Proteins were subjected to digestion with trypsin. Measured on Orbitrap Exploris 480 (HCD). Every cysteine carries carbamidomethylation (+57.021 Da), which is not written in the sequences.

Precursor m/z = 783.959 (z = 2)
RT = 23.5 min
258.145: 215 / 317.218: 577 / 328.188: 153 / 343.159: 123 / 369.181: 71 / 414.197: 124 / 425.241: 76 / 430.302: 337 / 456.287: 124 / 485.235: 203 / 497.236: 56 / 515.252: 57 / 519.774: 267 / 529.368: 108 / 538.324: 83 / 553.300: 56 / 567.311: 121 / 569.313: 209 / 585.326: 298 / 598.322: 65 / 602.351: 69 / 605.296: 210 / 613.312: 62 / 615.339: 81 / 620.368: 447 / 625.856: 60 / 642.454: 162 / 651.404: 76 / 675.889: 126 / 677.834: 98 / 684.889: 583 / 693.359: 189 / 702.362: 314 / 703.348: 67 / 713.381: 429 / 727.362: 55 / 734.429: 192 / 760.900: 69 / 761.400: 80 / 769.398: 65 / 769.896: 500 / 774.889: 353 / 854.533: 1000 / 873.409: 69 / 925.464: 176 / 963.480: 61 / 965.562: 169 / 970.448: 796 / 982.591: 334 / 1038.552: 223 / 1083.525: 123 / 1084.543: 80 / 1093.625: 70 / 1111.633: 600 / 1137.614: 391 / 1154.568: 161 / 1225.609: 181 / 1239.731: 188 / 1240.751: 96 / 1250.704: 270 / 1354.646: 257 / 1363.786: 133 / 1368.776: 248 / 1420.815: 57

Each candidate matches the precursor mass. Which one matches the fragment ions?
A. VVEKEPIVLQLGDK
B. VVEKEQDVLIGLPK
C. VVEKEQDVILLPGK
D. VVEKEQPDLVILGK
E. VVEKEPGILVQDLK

Which one? D, VVEKEQPDLVILGK. Count the b and y ions that match: 11 for A, 13 for B, 14 for C, 25 for D and 13 for E.

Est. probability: 99%
What each peak is:
EK internal: 258.15
y3: 317.22
b3: 328.19
PDLV internal: 425.24
y4: 430.30
b4: 456.29
b9++: 519.77
y5: 529.37
PDLVI internal: 538.32
b5-H2O: 567.31
b10++: 569.31
b5: 585.33
y11++: 620.37
b11++: 625.86
y6: 642.45
PDLVIL internal: 651.40
y12-H2O++: 675.89
y12++: 684.89
b6: 713.38
y13++: 734.43
y8: 854.53
b8: 925.46
y9-NH3: 965.56
y9: 982.59
b9: 1038.55
y10-H2O: 1093.63
y10: 1111.63
b10: 1137.61
y11: 1239.73
b11: 1250.70
b12: 1363.79
y12: 1368.78
b13: 1420.82
Likely also present: NVEAALPHMPTMEK/2 at m/z 784.39, with b3 343.16, b4 414.20, b5 485.24, b6 598.32, y5 605.30, y8 970.45, y10 1154.57, y11 1225.61, y12 1354.65